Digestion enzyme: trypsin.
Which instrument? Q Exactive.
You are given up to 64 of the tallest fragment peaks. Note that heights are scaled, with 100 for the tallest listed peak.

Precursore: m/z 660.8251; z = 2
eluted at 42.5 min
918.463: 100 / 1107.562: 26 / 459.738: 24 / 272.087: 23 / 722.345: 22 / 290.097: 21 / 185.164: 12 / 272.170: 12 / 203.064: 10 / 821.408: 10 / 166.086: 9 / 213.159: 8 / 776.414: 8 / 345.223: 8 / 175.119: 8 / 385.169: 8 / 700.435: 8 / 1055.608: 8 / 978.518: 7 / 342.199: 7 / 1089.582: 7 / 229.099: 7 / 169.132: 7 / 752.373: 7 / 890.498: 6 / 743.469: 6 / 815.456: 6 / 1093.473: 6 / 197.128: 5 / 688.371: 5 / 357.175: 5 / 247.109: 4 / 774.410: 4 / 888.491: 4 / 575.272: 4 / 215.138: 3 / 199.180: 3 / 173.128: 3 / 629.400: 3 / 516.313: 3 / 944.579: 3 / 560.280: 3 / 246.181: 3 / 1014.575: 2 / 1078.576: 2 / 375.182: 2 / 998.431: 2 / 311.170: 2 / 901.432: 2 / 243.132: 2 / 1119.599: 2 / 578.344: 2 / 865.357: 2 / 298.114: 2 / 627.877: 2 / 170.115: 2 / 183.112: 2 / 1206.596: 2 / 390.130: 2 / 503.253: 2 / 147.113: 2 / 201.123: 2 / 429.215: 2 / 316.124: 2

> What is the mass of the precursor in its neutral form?
1319.636 Da, calculated as (m/z − 1.00728) × 2.

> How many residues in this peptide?
It contains 12 residues.

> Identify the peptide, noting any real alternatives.
1. SDSLPVFDDLGR (prob. 99%)

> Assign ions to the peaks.
175.119 y1, 345.223 y3, 575.272 y5, 722.345 y6, 821.408 y7, 918.463 y8, 459.738 y8(2+), 203.064 b2, 290.097 b3, 901.432 y8-17, 272.087 b3-18, 385.169 b4-18, 169.132 int PV-28, 173.128 int SL-28, 183.112 int SL-18, 197.128 int PV, 201.123 int SL
Probable second peptide in the scan: LVEYDALLLDR [z=2] - 213.159 b2, 342.199 b3, 516.313 y4, 700.435 y6, 815.456 y7, 978.518 y8, 1107.562 y9